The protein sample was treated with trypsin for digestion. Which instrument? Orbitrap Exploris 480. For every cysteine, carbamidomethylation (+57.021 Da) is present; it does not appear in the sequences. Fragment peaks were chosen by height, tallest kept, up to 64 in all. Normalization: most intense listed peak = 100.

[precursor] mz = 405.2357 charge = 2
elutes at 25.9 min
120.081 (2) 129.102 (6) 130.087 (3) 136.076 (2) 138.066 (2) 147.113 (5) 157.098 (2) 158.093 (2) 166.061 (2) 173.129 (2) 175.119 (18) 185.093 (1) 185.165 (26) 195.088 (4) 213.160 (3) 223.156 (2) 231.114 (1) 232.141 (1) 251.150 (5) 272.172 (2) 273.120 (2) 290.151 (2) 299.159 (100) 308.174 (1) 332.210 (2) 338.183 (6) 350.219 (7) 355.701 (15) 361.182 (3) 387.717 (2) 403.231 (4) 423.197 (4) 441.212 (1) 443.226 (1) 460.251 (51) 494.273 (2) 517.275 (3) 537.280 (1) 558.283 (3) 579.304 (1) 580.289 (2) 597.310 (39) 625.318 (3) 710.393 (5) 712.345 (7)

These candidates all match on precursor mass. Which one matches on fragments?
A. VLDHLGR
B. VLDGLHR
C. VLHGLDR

VLHGLDR, labeled C. Match counts for b and y ions: 7 for A, 6 for B and 9 for C.

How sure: 0.99
Fragment ions:
  299.16 y_5^2
  460.25 y_4
  597.31 y_5
  185.17 a_2
  175.12 y_1
  355.70 y_6^2
  350.22 b_3
  251.15 int LH
  710.39 y_6
  423.20 int HGLD
  195.09 int HG
  403.23 y_3
  213.16 b_2
  332.21 b_3-H2O
  273.12 y_2-NH3
  580.29 y_5-NH3
  158.09 y_1-NH3
  223.16 int LH-CO
  443.23 y_4-NH3
  308.17 int LHG
  579.30 y_5-H2O